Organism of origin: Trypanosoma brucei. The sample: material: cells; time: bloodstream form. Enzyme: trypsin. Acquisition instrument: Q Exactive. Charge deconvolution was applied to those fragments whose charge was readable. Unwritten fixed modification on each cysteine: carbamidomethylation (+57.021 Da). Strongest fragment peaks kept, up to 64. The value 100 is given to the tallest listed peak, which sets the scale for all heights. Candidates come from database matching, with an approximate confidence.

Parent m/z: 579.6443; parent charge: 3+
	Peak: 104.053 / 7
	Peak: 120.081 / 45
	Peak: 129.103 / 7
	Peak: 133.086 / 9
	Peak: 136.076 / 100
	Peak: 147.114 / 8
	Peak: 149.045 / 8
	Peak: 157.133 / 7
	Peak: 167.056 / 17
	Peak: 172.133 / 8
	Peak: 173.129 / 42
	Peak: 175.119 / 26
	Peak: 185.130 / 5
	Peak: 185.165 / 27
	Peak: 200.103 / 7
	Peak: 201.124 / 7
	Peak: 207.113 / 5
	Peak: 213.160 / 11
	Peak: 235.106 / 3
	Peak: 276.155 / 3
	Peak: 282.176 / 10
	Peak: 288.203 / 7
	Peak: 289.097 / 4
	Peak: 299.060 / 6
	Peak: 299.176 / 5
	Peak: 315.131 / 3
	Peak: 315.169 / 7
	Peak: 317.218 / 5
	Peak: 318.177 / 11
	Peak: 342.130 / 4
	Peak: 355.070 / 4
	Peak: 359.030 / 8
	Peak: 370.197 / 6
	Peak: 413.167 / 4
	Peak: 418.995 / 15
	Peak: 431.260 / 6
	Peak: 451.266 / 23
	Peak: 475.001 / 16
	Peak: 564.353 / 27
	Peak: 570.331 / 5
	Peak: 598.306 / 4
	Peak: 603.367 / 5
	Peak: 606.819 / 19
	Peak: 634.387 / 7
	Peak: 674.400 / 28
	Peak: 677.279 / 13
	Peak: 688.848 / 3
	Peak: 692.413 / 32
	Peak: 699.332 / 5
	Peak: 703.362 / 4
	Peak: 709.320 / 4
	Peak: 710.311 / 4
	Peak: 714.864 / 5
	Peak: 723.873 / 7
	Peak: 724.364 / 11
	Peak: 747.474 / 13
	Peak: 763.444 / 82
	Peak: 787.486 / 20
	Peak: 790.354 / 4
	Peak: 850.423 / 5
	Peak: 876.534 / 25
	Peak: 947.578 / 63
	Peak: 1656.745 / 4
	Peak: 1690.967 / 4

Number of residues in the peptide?
The peptide is 16 residues long.

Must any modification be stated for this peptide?
No.

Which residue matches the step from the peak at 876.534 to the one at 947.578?
The match is alanine (A): gap 71.044, residue mass 71.037.

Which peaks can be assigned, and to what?
175.119 (y1), 288.203 (y2), 451.266 (y3), 564.353 (y4), 692.413 (y5), 763.444 (y6), 876.534 (y7), 947.578 (y8), 289.097 (b3), 677.279 (b7), 790.354 (b8), 157.133 (internal-LA-CO), 185.130 (internal-LA), 200.103 (internal-AQ), 104.053 (imm(M)), 136.076 (imm(Y))

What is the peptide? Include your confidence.
AGCVSAMLAIAQLYLR, probability 0.99

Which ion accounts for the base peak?
m/z 136.076 is labelled imm(Y), which refers to the immonium ion of tyrosine.

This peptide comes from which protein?
CS domain-containing protein (Tb11.01.3290, Q383D2), residues 394 to 409.

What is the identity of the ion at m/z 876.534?
m/z 876.534 is due to y7, that is, the last 7 residues (IAQLYLR), charge 1+.